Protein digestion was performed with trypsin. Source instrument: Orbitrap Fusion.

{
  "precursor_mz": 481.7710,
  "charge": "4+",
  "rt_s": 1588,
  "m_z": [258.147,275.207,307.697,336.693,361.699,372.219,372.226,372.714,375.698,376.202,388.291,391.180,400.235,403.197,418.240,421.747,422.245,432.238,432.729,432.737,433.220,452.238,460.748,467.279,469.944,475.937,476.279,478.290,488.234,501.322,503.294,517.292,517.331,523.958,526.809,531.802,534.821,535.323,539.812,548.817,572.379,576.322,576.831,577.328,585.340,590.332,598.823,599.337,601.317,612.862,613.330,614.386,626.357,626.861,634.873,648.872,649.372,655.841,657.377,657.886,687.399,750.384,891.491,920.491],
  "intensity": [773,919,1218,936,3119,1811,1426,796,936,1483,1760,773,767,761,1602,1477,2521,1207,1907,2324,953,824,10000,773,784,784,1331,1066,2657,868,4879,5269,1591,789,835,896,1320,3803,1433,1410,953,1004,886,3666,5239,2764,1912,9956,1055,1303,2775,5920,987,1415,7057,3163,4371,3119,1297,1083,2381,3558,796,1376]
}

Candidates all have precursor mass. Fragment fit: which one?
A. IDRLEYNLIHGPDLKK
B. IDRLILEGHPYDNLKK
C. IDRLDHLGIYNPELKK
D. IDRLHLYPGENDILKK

The answer is IDRLDHLGIYNPELKK, option C.

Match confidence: 0.99
Interpreted peaks: {"275.207": "y2", "307.697": "y5(2+)", "375.698": "b6(2+)", "388.291": "y3", "432.238": "b7(2+)", "452.238": "b8-NH3(2+)", "460.748": "b8(2+)", "517.292": "b9(2+)", "517.331": "y4", "598.823": "b10(2+)", "613.330": "b5", "614.386": "y5", "655.841": "b11(2+)", "750.384": "b6", "891.491": "y7", "920.491": "b8"}